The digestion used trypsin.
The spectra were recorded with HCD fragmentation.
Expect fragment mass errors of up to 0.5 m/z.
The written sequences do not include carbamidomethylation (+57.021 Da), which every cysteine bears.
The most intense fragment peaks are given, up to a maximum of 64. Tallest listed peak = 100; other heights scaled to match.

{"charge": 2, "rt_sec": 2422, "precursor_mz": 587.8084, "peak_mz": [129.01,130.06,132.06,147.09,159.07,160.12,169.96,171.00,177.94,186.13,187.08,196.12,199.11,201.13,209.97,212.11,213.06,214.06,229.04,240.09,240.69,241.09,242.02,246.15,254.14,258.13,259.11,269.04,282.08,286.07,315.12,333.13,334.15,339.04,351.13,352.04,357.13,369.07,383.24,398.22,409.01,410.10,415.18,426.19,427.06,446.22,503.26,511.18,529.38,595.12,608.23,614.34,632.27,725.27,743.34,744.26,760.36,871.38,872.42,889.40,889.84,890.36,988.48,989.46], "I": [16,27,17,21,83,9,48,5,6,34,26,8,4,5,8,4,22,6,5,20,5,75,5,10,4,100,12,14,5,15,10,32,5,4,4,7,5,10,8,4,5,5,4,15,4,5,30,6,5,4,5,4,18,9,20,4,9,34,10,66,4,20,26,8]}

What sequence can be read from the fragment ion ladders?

Precursor neutral mass is 1173.602 Da (m/z 587.8084, charge state 2+).

y ladder (C-terminus first), start = water + proton (19.018):
y1 147.09: +128.07 = K/Q
y2 246.15: +99.06 = V
y3 333.13: +86.98 = S
y4 446.22: +113.09 = L/I
y5 503.26: +57.04 = G
y6 632.27: +129.01 = E
y7 760.36: +128.09 = K/Q
y8 889.40: +129.04 = E
y9 988.48: +99.08 = V
From the last y ion to the whole peptide (MH+): 186.13 = W

b series, reading in from the N-terminus, initial value a proton (1.007):
b2 286.07: +285.06 = a mass that would fit E + R, or V + W
b3 415.18: +129.11 = E

With a calculated mass of 1173.603 Da, WVEQEGISVK is the matched peptide. Telling L from I or K from Q takes more than these masses.

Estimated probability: 0.99
Peak annotations:
ion	m/z
y1	147.09
y2	246.15
y3	333.13
y4	446.22
y5	503.26
y6	632.27
y7	760.36
y8	889.40
y9	988.48
b2	286.07
b3	415.18
y1-H2O	129.01
y1-NH3	130.06
y2-NH3	229.04
y3-H2O	315.12
y6-H2O	614.34
y7-NH3	743.34
b2-NH3	269.04
a2	258.13
y7-NH3 13C	744.26
y9 13C	989.46